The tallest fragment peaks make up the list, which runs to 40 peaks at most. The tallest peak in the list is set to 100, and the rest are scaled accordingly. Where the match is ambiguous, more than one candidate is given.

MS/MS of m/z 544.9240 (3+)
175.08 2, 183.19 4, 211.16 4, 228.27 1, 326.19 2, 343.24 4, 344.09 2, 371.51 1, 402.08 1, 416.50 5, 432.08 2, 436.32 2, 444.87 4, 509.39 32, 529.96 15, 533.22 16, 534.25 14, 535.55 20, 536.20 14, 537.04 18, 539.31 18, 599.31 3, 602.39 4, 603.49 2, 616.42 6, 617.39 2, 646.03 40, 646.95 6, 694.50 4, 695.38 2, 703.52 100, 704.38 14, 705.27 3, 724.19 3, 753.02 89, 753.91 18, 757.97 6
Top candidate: KVDSGEERNE(cam)QER (0.40); alternatively KVDSGEE(cam)RNEQER (0.30); alternatively KVDSGEERNEQE(cam)R (0.15)
Positional isomers that this scan does not fully resolve.
Protein match: SWI/SNF complex subunit SWI3 (SWI3, P32591); Location: 260-272; Species: Saccharomyces cerevisiae
Matched peaks for the first candidate: 703.52: y11^2+; 753.02: y12^2+; 646.03: y10^2+; 509.39: y7^2+; 539.31: precursor-18^3+; 616.42: b6; 444.87: y6^2+; 343.24: b3; 211.16: b2-17; 602.39: y9^2+; 599.31: b6-17; 617.39: b6 isotope; 326.19: b3-17; 175.08: y1; 228.27: b2

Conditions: The material is from Saccharomyces cerevisiae. Conditions of this sample: material: Snf2-GFP affinity purification; extract: GFP nanobody pull-down, in-gel trypsin digest. The digesting enzyme was trypsin. MS instrument: Orbitrap Fusion. Fragments were measured at unit resolution, so match them within 0.5 m/z.